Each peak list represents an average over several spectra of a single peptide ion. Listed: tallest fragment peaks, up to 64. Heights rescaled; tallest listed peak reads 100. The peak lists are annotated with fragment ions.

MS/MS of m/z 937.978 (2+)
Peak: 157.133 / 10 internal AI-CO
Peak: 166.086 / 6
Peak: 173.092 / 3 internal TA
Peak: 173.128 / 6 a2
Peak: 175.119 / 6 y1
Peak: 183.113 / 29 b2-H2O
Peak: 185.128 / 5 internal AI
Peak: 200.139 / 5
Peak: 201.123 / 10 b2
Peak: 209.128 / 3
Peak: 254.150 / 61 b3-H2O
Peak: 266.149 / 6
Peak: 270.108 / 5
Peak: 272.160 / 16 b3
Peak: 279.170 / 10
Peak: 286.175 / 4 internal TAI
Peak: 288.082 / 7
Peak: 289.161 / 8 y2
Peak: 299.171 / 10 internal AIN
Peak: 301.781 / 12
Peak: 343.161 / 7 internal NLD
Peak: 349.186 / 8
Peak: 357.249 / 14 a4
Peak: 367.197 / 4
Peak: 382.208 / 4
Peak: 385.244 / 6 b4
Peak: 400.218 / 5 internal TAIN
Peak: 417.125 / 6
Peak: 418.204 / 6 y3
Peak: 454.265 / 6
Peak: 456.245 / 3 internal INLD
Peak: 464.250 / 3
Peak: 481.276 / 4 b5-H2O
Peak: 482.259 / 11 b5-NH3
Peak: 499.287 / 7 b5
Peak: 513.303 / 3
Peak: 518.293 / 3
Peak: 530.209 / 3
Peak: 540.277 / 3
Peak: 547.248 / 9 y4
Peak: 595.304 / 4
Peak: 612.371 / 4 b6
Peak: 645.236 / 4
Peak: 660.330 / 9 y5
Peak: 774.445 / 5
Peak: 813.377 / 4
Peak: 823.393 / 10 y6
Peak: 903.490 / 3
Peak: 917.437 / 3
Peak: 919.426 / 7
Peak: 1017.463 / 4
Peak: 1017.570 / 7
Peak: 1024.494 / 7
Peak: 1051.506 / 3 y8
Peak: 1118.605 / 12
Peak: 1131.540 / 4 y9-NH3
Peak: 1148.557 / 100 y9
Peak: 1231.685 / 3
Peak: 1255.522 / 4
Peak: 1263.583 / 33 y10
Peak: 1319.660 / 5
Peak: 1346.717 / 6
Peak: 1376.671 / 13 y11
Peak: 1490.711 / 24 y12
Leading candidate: VTAINLDPDLYIEENR
Estimated confidence: 0.99
Intensity explained: 72% | Cleavages seen: 13 of 15 | Residues whose order the peaks leave open: V1-T2, D9-L10

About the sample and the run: Sample origin: Escherichia coli. Fragmentation was carried out by HCD.